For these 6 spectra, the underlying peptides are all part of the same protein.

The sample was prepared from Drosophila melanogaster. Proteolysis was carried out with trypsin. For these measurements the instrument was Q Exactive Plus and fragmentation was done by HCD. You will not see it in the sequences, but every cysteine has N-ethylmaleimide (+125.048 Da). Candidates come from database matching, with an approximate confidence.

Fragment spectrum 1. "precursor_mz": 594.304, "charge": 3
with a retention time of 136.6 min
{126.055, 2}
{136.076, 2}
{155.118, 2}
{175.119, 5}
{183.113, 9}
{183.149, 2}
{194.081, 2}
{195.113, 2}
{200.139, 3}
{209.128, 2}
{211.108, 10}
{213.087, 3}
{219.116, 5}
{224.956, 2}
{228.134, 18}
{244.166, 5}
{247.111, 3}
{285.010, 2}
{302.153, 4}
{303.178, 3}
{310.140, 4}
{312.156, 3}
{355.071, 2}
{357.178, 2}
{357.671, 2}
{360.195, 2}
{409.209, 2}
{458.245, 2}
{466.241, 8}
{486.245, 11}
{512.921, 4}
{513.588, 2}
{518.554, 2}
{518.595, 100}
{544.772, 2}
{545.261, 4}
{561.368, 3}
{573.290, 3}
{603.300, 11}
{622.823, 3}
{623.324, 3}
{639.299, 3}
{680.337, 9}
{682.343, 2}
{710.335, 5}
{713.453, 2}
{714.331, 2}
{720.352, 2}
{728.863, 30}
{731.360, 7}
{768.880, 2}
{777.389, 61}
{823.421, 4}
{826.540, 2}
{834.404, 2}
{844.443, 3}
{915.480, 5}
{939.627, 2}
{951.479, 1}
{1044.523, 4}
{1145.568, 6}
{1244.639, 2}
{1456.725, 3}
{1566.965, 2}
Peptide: LNPPDVTEALQHYQR [firm]
Interpreted peaks:
  175.119 y1 +R
  303.178 y2 +Q
  466.241 y3 +Y
  603.300 y4 +H
  302.153 y4^2
  731.360 y5 +Q
  844.443 y6 +L
  915.480 y7 +A
  458.245 y7^2
  1044.523 y8 +E
  1145.568 y9 +T
  573.290 y9^2
  1244.639 y10 +V
  622.823 y10^2
  680.337 y11^2 +D
  1456.725 y12 +P
  728.863 y12^2
  486.245 y12^3
  777.389 y13^2 +P
  518.595 y13^3
  834.404 y14^2 +N
  228.134 b2 +LN
  714.331 y5-17
  357.671 y5-17^2
  768.880 y13-17^2
  211.108 b2-17
  720.352 b7-17
  200.139 a2
  195.113 internal PP
  213.087 internal PD
  310.140 internal PPD
  312.156 internal PDV
  409.209 internal PPDV
  639.299 internal PPDVTE
  136.076 immonium Y
  623.324 y10^2+i

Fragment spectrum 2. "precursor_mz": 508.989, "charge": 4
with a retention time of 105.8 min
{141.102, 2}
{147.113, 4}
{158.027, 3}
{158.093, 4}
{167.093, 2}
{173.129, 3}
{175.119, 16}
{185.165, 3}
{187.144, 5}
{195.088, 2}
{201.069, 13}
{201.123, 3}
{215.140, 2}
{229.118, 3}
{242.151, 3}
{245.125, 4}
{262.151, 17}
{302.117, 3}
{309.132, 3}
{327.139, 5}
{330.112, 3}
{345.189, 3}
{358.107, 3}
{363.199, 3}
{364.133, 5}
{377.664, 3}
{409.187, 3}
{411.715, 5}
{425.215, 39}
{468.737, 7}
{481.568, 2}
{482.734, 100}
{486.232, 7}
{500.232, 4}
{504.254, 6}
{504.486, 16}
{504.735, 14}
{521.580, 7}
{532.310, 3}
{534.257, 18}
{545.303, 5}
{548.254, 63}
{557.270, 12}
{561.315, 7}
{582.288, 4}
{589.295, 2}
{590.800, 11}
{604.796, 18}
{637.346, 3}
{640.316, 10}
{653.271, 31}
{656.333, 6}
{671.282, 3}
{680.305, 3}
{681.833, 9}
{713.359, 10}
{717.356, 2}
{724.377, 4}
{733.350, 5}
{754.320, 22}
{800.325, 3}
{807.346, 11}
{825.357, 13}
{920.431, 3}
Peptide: VRDDAVGHNMIATCYSR [firm]
Interpreted peaks:
  175.119 y1 +R
  262.151 y2 +S
  425.215 y3 +Y
  653.271 y4 +C
  327.139 y4^2
  754.320 y5 +T
  377.664 y5^2
  825.357 y6 +A
  486.232 b4
  557.270 b5 +A
  656.333 b6 +V
  713.359 b7 +G
  482.734 b9^2 +HN
  548.254 b10^2 +M
  604.796 b11^2 +I
  640.316 b12^2 +A
  158.093 y1-17
  245.125 y2-17
  807.346 y6-18
  920.431 y7-18
  680.305 y11-18^2
  681.833 b13-18^2
  504.486 precursor-18^4
  504.735 precursor-17^4
  167.093 internal GH-28
  195.088 internal GH
  302.117 internal TC-28
  309.132 internal GHN
  330.112 internal TC

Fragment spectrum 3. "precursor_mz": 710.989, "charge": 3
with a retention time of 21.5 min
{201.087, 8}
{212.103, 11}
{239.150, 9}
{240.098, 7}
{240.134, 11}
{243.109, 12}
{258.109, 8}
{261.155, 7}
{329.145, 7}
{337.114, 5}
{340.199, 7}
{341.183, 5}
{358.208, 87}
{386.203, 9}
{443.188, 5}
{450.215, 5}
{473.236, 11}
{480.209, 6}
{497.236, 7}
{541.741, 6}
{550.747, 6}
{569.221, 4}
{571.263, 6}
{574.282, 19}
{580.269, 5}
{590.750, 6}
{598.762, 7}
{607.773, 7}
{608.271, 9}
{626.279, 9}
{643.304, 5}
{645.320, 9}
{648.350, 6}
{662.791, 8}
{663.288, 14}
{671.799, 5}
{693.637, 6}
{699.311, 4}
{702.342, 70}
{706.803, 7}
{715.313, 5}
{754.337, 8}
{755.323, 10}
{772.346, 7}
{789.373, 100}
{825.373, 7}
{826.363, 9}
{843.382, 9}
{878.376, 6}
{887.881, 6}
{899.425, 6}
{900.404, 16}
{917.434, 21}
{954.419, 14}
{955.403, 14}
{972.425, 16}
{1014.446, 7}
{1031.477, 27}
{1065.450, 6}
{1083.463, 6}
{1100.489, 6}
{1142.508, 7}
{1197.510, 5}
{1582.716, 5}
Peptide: QKEQEEAEQNQSGATDPNK [firm]
Interpreted peaks:
  261.155 y2 +NK
  358.208 y3 +P
  473.236 y4 +D
  574.282 y5 +T
  645.320 y6 +A
  702.342 y7 +G
  789.373 y8 +S
  917.434 y9 +Q
  1031.477 y10 +N
  580.269 y11^2 +Q
  386.203 b3 +QKE
  643.304 b5 +QE
  772.346 b6 +E
  843.382 b7 +A
  972.425 b8 +E
  1100.489 b9 +Q
  550.747 b9^2
  607.773 b10^2 +N
  671.799 b11^2 +Q
  715.313 b12^2 +S
  340.199 y3-18
  341.183 y3-17
  899.425 y9-18
  900.404 y9-17
  450.215 y9-18^2
  1014.446 y10-17
  1142.508 y11-17
  571.263 y11-18^2
  239.150 b2-18
  240.134 b2-17
  497.236 b4-17
  626.279 b5-17
  754.337 b6-18
  755.323 b6-17
  825.373 b7-18
  826.363 b7-17
  954.419 b8-18
  955.403 b8-17
  1083.463 b9-17
  541.741 b9-18^2
  1197.510 b10-17
  598.762 b10-18^2
  662.791 b11-18^2
  663.288 b11-17^2
  706.803 b12-17^2
  878.376 b16-18^2
  201.087 internal EA
  212.103 internal PN
  240.098 internal EQ-18
  243.109 internal QN
  258.109 internal EQ
  329.145 internal AEQ
  443.188 internal AEQN
  608.271 b10^2+i

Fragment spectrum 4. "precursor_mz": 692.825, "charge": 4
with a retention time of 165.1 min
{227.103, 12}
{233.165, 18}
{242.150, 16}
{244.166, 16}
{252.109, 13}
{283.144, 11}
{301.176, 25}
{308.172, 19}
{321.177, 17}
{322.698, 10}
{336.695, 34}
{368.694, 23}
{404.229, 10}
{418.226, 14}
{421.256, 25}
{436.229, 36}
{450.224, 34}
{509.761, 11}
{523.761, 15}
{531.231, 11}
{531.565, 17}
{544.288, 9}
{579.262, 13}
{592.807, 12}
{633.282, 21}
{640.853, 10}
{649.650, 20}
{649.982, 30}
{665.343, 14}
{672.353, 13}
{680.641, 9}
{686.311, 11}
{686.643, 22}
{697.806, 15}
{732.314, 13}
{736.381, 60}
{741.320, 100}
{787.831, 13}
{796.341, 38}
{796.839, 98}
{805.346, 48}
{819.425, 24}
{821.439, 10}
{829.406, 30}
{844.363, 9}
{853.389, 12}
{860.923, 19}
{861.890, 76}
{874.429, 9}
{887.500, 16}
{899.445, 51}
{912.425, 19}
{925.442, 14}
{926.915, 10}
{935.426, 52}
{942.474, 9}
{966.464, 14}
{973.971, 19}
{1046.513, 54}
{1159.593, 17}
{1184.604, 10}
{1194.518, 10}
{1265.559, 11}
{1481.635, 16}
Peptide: GLHLPM(ox)AYFLQSEACHHLEESSK [firm]
Interpreted peaks:
  321.177 y3 +SSK
  450.224 y4 +E
  579.262 y5 +E
  829.406 y7 +HL
  966.464 y8 +H
  1194.518 y9 +C
  1265.559 y10 +A
  633.282 y10^2
  697.806 y11^2 +E
  1481.635 y12 +S
  741.320 y12^2
  805.346 y13^2 +Q
  861.890 y14^2 +L
  935.426 y15^2 +F
  308.172 b3 +GLH
  421.256 b4 +L
  665.343 b6 +PM(ox)
  736.381 b7 +A
  368.694 b7^2
  899.445 b8 +Y
  1046.513 b9 +F
  523.761 b9^2
  1159.593 b10 +L
  732.314 y12-18^2
  796.341 y13-18^2
  796.839 y13-17^2
  926.915 y15-17^2
  242.150 internal LQ

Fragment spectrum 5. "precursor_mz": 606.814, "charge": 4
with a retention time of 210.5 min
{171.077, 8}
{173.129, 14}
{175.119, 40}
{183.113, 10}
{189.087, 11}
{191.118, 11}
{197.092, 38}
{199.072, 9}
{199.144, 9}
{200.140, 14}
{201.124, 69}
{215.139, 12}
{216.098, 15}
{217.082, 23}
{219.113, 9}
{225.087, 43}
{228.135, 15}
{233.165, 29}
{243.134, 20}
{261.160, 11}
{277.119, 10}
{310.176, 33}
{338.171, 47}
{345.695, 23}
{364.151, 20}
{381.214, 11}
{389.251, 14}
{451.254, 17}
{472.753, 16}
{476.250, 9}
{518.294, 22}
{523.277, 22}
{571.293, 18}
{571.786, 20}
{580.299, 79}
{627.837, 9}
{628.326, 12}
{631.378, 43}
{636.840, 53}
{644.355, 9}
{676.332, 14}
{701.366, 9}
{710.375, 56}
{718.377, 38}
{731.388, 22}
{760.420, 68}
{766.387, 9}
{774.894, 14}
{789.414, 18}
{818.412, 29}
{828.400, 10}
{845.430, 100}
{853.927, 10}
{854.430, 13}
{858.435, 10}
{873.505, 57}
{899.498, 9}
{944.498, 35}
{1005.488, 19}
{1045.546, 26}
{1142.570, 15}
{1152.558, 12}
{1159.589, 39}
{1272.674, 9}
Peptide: FAKEEIASEFLNTVNSCIKR [firm]
Interpreted peaks:
  175.119 y1 +R
  644.355 y4 +CIK
  731.388 y5 +S
  845.430 y6 +N
  944.498 y7 +V
  472.753 y7^2
  1045.546 y8 +T
  523.277 y8^2
  1159.589 y9 +N
  580.299 y9^2
  1272.674 y10 +L
  636.840 y10^2
  710.375 y11^2 +F
  774.894 y12^2 +E
  818.412 y13^2 +S
  853.927 y14^2 +A
  219.113 b2 +FA
  476.250 b4 +KE
  718.377 b6 +EI
  789.414 b7 +A
  1005.488 b9 +SE
  1152.558 b10 +F
  200.140 y3-17^2
  828.400 y6-17
  1142.570 y9-17
  571.293 y9-18^2
  571.786 y9-17^2
  627.837 y10-18^2
  628.326 y10-17^2
  701.366 y11-18^2
  766.387 y12-17^2
  858.435 b8-18
  191.118 a2
  173.129 internal TV-28
  183.113 internal TV-18
  189.087 internal SE-28
  199.072 internal SE-18
  201.124 internal TV
  215.139 internal EI-28
  216.098 internal NT
  217.082 internal SE
  228.135 internal LN
  233.165 internal FL-28
  243.134 internal EI
  261.160 internal FL
  277.119 internal EF
  364.151 internal SEF
  854.430 y14^2+i

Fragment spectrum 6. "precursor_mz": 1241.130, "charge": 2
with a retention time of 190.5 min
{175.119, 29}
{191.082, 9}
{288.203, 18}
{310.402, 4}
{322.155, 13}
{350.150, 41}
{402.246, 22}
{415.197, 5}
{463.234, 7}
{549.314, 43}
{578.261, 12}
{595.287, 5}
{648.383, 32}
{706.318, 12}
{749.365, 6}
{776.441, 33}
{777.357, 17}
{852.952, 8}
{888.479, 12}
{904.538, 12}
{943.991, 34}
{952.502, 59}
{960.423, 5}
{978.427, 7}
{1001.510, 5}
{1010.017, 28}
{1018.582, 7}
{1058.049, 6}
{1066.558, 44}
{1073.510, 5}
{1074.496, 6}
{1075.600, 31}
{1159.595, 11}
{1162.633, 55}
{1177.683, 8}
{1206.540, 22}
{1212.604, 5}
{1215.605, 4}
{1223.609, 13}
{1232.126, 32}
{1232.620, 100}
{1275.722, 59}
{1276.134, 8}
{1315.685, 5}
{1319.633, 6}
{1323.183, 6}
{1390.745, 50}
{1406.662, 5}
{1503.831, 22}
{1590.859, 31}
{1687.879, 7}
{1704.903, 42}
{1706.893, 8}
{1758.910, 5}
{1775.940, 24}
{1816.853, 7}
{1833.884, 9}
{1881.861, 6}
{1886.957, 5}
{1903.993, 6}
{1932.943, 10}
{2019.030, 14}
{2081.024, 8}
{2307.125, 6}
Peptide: YWLDQANSLDLSGNKQVFNLR [firm]
Interpreted peaks:
  175.119 y1 +R
  288.203 y2 +L
  402.246 y3 +N
  549.314 y4 +F
  648.383 y5 +V
  776.441 y6 +Q
  904.538 y7 +K
  1018.582 y8 +N
  1075.600 y9 +G
  1162.633 y10 +S
  1275.722 y11 +L
  1390.745 y12 +D
  1503.831 y13 +L
  1590.859 y14 +S
  1704.903 y15 +N
  852.952 y15^2
  1775.940 y16 +A
  888.479 y16^2
  1903.993 y17 +Q
  952.502 y17^2
  2019.030 y18 +D
  1010.017 y18^2
  1066.558 y19^2 +L
  1159.595 y20^2 +W
  350.150 b2 +YW
  463.234 b3 +L
  578.261 b4 +D
  706.318 b5 +Q
  777.357 b6 +A
  978.427 b8 +NS
  1206.540 b10 +LD
  1319.633 b11 +L
  1406.662 b12 +S
  1833.884 b16
  1932.943 b17 +V
  2307.125 b20 +FNL
  1687.879 y15-17
  1758.910 y16-17
  1886.957 y17-17
  943.991 y17-17^2
  1001.510 y18-17^2
  1058.049 y19-17^2
  960.423 b8-18
  1073.510 b9-18
  1074.496 b9-17
  1816.853 b16-17
  322.155 a2
  749.365 a6
  1232.126 precursor-18^2
  1232.620 precursor-17^2
  415.197 internal WLD

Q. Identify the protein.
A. E3 SUMO-protein ligase RanBP2 (Nup358, A0A0B4K7J2).